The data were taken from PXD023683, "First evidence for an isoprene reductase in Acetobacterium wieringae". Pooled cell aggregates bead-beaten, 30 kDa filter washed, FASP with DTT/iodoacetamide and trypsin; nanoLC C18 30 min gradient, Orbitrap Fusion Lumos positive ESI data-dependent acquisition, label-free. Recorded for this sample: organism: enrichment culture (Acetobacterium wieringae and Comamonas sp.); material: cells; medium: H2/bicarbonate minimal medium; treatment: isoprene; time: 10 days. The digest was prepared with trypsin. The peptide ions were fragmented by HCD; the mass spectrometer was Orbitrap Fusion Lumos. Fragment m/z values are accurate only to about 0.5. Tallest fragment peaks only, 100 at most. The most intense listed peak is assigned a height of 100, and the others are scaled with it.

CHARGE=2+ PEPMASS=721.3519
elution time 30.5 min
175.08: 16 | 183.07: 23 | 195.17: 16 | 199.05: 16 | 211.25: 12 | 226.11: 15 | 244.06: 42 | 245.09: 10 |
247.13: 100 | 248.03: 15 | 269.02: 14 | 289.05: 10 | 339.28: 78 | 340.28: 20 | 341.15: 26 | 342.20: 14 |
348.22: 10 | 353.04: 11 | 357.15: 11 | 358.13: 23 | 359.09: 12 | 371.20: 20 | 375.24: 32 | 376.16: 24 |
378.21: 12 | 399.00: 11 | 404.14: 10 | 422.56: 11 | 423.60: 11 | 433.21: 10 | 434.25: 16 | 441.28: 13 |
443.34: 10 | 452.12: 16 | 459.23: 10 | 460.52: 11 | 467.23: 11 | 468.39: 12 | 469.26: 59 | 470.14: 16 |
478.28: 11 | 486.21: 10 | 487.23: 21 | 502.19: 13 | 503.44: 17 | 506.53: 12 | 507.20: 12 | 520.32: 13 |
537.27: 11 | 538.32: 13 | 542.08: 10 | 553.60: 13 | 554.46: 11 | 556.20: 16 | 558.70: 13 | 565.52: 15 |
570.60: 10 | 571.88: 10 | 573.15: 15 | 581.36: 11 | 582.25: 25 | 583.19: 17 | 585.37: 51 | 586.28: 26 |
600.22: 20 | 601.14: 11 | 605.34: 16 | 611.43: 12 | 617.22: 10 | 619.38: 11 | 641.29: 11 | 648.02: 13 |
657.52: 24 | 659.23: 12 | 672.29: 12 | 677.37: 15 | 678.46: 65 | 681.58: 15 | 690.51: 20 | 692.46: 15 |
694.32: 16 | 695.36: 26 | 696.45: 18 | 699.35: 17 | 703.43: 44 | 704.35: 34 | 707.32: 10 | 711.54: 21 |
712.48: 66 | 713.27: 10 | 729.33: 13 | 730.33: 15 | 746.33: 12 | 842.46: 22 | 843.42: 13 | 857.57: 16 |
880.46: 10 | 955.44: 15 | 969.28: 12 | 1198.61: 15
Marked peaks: 226.11 is b2-H2O+, 244.06 is b2+, 247.13 is y2+, 341.15 is b3-H2O+, 359.09 is b3+, 375.24 is y3+, 459.23 is a4+, 469.26 is b4-H2O+ or y8-H2O++, 487.23 is b4+, 582.25 is b5-H2O+, 585.37 is y5+, 586.28 is y5+ iso1, 600.22 is b5+, 712.48 is p-H2O++, 729.33 is b6+, 842.46 is y7+, 843.42 is y7+ iso1, 1198.61 is y10+
Peptide call: ENDQIEQPIKPM - high
Calculated monoisotopic mass: 1440.6919 Da
Matched intensity: 30%
Cleavages seen: 8 of 11
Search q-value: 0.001
Measured neutral mass: 1440.689 Da
Stretches of unproven order: E1-N2, P8-I9, P11-M12